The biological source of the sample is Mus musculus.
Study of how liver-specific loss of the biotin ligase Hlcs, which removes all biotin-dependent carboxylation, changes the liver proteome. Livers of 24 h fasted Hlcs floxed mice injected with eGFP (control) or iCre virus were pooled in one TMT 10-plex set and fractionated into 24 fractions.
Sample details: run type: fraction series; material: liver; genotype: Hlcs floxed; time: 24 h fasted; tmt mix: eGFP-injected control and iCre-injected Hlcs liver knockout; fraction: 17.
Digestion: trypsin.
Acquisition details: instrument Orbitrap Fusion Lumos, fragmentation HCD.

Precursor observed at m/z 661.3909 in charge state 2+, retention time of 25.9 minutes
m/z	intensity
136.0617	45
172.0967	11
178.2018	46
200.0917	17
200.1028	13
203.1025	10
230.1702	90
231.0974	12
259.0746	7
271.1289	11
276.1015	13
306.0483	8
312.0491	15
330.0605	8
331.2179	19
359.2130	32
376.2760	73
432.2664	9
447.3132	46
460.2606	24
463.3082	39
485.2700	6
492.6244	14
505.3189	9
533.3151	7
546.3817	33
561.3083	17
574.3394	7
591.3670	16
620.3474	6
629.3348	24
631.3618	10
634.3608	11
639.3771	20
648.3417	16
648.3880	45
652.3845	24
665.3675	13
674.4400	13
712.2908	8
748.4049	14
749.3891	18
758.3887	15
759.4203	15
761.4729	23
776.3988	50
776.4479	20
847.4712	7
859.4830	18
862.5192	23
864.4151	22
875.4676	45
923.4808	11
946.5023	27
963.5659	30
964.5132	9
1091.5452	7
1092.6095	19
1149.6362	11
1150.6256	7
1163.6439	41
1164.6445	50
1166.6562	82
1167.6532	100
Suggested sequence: [+229.1629]-ETTSQVAK[+229.1629]
Estimated probability: 99%
Alternative assignments: none found
Mods: a TMT 6/10/11-plex tag on the N-terminus and a TMT 6/10/11-plex tag on K8; Elemental formula: C51[13C]8H102N12[15N]2O19; Monoisotopic mass: 1320.7655 Da; Share of listed intensity explained: 43%; Bonds covered: 7 of 7; Observed mass: 1320.767 Da
Assignments:
136.0617	45	?
172.0967	11	?
178.2018	46	?
200.0917	17	?
200.1028	13	?
203.1025	10	?
230.1702	90	cleaved tag
231.0974	12	?
259.0746	7	?
271.1289	11	?
276.1015	13	?
306.0483	8	?
312.0491	15	?
330.0605	8	?
331.2179	19	a1
359.2130	32	b1
376.2760	73	y1
432.2664	9	a2
447.3132	46	y2
460.2606	24	b2
463.3082	39	?
485.2700	6	?
492.6244	14	?
505.3189	9	?
533.3151	7	a3
546.3817	33	y3
561.3083	17	b3
574.3394	7	?
591.3670	16	?
620.3474	6	a4
629.3348	24	?
631.3618	10	?
634.3608	11	?
639.3771	20	?
648.3417	16	b4
648.3880	45	?
652.3845	24	parent-H2O^2+
665.3675	13	?
674.4400	13	y4
712.2908	8	?
748.4049	14	a5
749.3891	18	?
758.3887	15	b5-H2O
759.4203	15	?
761.4729	23	y5
776.3988	50	b5
776.4479	20	?
847.4712	7	a6
859.4830	18	?
862.5192	23	y6
864.4151	22	?
875.4676	45	b6
923.4808	11	?
946.5023	27	b7
963.5659	30	y7
964.5132	9	?
1091.5452	7	?
1092.6095	19	?
1149.6362	11	?
1150.6256	7	?
1163.6439	41	?
1164.6445	50	?
1166.6562	82	?
1167.6532	100	?